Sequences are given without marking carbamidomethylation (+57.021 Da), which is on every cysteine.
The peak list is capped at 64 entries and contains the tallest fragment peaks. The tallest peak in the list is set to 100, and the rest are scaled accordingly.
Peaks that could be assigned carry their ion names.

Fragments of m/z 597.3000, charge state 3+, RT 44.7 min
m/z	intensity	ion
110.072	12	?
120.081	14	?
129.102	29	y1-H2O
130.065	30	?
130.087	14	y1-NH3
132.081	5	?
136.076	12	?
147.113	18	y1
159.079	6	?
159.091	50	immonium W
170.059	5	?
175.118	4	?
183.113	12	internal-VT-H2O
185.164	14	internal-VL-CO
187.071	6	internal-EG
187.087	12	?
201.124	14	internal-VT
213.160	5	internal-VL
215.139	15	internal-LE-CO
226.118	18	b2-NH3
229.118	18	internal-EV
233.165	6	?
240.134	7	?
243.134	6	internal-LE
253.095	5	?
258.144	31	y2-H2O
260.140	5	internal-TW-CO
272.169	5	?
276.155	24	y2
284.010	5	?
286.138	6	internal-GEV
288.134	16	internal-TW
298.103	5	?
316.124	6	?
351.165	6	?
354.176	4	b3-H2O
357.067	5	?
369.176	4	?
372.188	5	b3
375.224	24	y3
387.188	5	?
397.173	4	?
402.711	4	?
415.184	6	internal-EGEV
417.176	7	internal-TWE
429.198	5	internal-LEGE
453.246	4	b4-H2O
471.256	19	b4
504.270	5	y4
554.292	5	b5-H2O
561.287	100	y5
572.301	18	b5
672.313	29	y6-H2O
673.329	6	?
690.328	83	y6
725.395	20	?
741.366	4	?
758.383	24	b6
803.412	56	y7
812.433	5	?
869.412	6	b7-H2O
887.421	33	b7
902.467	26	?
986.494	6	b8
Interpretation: NKEVTWEVLEGEVEK at M+1
Confidence: probable
Alternatives: none in contention
Elemental formula: C79H125N19O28; Matched intensity: 76%; Backbone bonds with an ion: 12 of 14; Residues the ladder does not order: N1-E3

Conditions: Biological source: Homo sapiens. Proteins were digested with trypsin. Method used for fragmentation: HCD.